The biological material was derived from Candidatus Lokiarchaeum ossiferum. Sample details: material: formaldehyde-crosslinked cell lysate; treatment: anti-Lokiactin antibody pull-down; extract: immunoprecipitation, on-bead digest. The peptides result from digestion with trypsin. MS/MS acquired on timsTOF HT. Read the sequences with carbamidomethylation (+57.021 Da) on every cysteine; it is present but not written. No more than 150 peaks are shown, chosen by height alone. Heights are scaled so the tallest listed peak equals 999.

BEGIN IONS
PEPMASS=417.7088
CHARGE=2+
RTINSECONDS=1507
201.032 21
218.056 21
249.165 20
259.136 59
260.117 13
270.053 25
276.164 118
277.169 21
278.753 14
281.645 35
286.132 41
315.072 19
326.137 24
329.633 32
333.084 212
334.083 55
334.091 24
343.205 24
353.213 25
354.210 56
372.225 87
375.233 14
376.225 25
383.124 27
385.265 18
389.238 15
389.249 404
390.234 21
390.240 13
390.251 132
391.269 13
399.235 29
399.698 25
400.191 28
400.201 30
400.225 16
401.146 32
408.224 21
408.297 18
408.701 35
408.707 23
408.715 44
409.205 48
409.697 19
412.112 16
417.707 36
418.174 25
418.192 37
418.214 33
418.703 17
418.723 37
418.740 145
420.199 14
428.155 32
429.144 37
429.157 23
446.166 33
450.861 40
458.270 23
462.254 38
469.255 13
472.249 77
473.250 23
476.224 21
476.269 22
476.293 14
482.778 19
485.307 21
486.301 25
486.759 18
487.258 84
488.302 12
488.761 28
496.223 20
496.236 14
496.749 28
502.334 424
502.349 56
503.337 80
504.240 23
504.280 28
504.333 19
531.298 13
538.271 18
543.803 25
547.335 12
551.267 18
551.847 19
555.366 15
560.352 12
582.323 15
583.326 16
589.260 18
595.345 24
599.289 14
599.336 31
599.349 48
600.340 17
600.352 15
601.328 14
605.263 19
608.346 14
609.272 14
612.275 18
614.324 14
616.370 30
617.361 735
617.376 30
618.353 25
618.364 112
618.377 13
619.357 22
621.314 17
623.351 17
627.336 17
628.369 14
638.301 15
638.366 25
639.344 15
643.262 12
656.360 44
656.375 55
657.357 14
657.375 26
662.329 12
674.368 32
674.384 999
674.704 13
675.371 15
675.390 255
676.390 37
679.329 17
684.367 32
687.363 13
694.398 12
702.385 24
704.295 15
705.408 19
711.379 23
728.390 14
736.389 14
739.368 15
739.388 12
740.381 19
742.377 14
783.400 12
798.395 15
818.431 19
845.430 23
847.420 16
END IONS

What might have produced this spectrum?
CGDLLTR (confident, 99%)

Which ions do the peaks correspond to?
674.384: y6, 617.361: y5, 502.334: y4, 389.249: y3, 675.390: y6 iso1, 333.084: b3, 390.251: y3 iso1, 276.164: y2, 618.364: y5 iso1, 372.225: y3-NH3, 503.337: y4 iso1, 259.136: y2-NH3, 656.375: y6-H2O, 409.205: precursor-NH3(2+), 599.349: y5-H2O, 676.390: y6 iso2, 417.707: precursor(2+), 446.166: b4, 428.155: b4-H2O, 657.375: y6-H2O iso1, 418.174: a4, 334.091: b3 iso1, 408.707: precursor-H2O(2+), 485.307: y4-NH3, 218.056: b2, 277.169: y2 iso1, 315.072: b3-H2O, 600.352: y5-H2O iso1